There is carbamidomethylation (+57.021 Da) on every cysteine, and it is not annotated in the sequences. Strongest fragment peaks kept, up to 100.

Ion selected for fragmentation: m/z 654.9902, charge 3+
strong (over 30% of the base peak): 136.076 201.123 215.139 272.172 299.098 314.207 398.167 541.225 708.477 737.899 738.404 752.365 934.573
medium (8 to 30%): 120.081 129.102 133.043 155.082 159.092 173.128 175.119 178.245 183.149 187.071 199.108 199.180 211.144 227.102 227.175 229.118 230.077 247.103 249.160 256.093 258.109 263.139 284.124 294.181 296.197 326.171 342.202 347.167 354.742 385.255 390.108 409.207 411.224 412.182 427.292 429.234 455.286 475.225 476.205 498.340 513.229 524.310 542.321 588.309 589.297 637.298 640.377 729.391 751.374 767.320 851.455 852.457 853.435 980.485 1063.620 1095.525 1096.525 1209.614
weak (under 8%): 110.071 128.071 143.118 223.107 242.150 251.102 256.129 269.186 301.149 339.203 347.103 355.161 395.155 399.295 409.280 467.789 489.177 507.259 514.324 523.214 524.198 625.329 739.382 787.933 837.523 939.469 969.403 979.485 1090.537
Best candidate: [Carbamyl]-GECVPGEQEPEPILIPR
How sure: highly likely
Runners-up: none in contention
Modified residues: carbamylation on the N-terminus
Calculated monoisotopic mass: 1961.9517 Da
Precursor mass error: -1.5 ppm
Bonds covered: 11 of 16
Organism: Homo sapiens
Residues whose order the peaks leave open: G1-E2, P5-Q8, P12-I13
Fragment matches:
| m/z | ion |
|---|---|
| 175.119 | y1 |
| 272.172 | y2 |
| 385.255 | y3 |
| 498.340 | y4 |
| 708.477 | y6 |
| 354.742 | y6++ |
| 837.523 | y7 |
| 934.573 | y8 |
| 467.789 | y8++ |
| 1063.620 | y9 |
| 737.899 | y13++ |
| 230.077 | b2 |
| 390.108 | b3 |
| 489.177 | b4 |
| 729.391 | y13-NH3++ |
| 284.124 | PGE internal |
| 355.161 | QEP internal |
| 412.182 | PGEQ internal |
| 541.225 | PGEQE internal |
| 133.043 | C(cam) immonium |
| 738.404 | y13++ 13C |

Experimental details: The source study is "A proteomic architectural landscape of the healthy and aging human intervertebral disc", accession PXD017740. The sample was taken from Homo sapiens. Pulverised disc tissue extracted with 4M GuHCl, ethanol precipitated, reduced/alkylated, trypsin/LysC digested, high-pH reversed-phase fractionated into 4 fractions; nanoLC C18 50 cm, Orbitrap Fusion Lumos, positive DDA, HCD, label-free MaxQuant LFQ. Conditions of this sample: material: intervertebral disc; extract: 4M guanidine hydrochloride extract, tryptic peptides; fraction: high pH reversed-phase fraction 2. The peptides result from digestion with trypsin. Spectra were acquired by HCD fragmentation; the instrument was Orbitrap Fusion Lumos.